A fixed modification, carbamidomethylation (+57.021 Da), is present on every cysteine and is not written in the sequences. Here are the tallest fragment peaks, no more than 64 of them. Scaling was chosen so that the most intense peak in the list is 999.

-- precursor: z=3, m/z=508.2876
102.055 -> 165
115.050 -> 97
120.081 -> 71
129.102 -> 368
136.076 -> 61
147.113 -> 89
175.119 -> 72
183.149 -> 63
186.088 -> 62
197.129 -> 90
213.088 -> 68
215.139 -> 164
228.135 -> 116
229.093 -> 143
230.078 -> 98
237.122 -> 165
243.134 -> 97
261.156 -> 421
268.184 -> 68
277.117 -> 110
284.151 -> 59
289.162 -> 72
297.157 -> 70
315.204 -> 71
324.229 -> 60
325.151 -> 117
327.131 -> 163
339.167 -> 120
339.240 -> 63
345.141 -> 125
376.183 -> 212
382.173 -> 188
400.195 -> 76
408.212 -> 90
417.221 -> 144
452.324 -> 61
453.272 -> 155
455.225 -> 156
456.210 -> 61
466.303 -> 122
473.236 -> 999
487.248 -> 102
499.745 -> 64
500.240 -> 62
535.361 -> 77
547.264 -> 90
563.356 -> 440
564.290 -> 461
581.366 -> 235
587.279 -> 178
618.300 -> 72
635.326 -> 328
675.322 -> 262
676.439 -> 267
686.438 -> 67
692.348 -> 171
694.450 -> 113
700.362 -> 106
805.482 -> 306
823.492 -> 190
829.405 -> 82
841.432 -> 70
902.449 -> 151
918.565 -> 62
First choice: EIKPILELNPN[Deamidated]NK, probability 85% / EIKPILELNPNN[Deamidated]K, probability 10%
The peaks do not settle the modification site.
Modifications: deamidation on N11
Chemical formula: C68H115N17O22
Precursor error: +0.5 ppm
Cleavages seen: 9 of 12
Order not fixed by the main ion series: E1-I2, K3-I5
What each peak is (top candidate): y1 (147.113); y2 (261.156); y3 (376.183); y4 (473.236); y4²⁺ (237.122); y5 (587.279); y6 (700.362); y7 (829.405); b2 (243.134); b5 (581.366); b6 (694.450); b7 (823.492); y1-H2O (129.102); y4-H2O (455.225); y4-NH3 (456.210); b5-H2O (563.356); b6-H2O (676.439); b7-H2O (805.482); b8-H2O (918.565); a1 (102.055); a2 (215.139); PN[Deamidated] internal (213.088); LN internal (228.135); N[Deamidated]N internal (230.078); PIL internal (324.229); NPN[Deamidated] internal (327.131); IKP internal (339.240); IKPI internal (452.324); PILE internal (453.272)

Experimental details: Species sampled: Borreliella burgdorferi. Cultured spirochetes; membrane proteins enriched by surface biotinylation, total proteome fractionated by high pH reversed-phase chromatography; tryptic digests analysed by LC-MS/MS (Q Exactive and other instruments). The sample: run type: fraction series; strain: B31-5A4; extract: total proteome, high pH reversed-phase fractionation; fraction: fraction 1.